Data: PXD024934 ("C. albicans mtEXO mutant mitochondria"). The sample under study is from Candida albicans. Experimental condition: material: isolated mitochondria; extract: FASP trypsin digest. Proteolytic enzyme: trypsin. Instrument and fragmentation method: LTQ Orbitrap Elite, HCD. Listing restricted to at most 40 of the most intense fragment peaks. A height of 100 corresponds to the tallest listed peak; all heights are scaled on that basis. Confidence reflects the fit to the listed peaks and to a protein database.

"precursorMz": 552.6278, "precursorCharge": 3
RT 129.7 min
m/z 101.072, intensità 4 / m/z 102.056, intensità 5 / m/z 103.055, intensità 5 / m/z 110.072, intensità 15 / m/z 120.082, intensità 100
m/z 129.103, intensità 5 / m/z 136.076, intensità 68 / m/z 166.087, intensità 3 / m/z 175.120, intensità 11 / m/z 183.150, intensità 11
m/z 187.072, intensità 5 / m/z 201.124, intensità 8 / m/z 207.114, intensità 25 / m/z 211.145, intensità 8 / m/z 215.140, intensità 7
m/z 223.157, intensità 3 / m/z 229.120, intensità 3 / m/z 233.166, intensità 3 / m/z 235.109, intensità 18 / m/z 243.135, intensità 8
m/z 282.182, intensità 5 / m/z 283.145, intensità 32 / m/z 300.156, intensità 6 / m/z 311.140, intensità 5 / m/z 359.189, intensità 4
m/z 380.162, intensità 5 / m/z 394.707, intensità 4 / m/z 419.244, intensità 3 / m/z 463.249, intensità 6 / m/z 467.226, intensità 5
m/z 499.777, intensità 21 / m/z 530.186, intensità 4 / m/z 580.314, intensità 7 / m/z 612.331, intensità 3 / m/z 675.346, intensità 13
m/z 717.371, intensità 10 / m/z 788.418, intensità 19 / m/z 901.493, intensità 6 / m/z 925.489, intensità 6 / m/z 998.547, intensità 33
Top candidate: FYSFLPLAHIYER (high)
Molecular formula: C82H114N18O19
Calculated mass: 1654.8508 Da
Precursor error: +6.5 ppm
Matched intensity: 78%
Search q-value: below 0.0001
Protein: Medium-chain fatty acid-CoA ligase (FAA21, A0A1D8PJI7)
Measured neutral mass: 1654.862 Da
Fragment ions: 102.056 E immonium, 110.072 H immonium, 120.082 F immonium, 136.076 Y immonium, 175.120 y1, 183.150 LP-CO internal, 207.114 SF-CO internal, 211.145 LP internal, 235.109 SF internal, 282.182 PLA internal, 283.145 a2, 311.140 b2, 359.189 y5++, 380.162 b3-H2O, 394.707 y6++, 419.244 PLAH internal, 467.226 y3, 499.777 y8++, 580.314 y4, 717.371 y5, 901.493 y7, 998.547 y8